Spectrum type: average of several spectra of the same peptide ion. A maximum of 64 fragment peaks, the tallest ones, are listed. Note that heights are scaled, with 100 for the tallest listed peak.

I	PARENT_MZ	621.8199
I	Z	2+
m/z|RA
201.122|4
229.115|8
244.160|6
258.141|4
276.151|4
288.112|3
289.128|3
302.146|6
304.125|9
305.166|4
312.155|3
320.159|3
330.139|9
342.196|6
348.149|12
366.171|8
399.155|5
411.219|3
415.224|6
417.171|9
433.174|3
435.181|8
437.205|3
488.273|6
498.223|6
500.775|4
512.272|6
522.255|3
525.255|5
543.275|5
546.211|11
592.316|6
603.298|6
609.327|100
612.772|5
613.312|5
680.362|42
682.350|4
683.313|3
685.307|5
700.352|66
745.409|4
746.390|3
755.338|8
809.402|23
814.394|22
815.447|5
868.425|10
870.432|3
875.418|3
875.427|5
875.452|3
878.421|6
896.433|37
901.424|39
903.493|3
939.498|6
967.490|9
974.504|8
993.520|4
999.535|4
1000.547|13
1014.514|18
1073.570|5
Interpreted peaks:
488.273,y4
603.298,y5
700.352,y6
814.394,y7
901.424,y8
1014.514,y9
229.115,b2
342.196,b3
543.275,b5
755.338,b7
682.350,y6-H2O
411.219,b4-H2O
525.255,b5-H2O
201.122,a2
Top hit: VELSNPDAELR
Posterior probability: 99%
Modifications: none
Chemical formula: C52H87N15O20
Explained intensity: 30%
Residues whose order the peaks leave open: V1-E2, A8-R11

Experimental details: The sample under study is from Zea mays. The technique used to fragment the peptides was CID.